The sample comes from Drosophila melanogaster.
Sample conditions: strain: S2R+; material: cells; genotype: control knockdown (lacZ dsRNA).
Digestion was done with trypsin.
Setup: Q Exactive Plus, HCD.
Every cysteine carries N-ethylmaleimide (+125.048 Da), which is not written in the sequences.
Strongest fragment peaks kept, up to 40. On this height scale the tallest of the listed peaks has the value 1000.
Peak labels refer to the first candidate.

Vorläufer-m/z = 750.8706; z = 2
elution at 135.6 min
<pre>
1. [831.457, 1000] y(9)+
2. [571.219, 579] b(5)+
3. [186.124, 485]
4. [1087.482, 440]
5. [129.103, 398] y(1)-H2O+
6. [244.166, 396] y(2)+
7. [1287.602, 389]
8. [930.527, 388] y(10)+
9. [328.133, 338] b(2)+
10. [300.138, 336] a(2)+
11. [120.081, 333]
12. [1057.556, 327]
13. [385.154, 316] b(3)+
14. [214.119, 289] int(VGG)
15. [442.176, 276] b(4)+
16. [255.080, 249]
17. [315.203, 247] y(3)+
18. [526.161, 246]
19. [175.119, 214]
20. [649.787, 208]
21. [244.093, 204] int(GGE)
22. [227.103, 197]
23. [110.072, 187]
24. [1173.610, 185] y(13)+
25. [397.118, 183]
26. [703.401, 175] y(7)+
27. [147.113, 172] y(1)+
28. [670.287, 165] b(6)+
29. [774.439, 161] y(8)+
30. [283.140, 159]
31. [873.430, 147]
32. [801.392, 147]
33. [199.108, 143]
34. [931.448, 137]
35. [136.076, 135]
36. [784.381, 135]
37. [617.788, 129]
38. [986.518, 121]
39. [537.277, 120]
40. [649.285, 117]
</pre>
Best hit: CVGGEVGATSSLAPK (0.99)
Modifications: only the fixed ones; Calculated monoisotopic mass: 1499.7290 Da; Precursor mass error: -1.6 ppm; Matched intensity: 53%; Bonds covered: 10 of 14; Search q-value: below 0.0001; Taxon: Drosophila melanogaster; Order taken from the database: C1-V2, T9-L12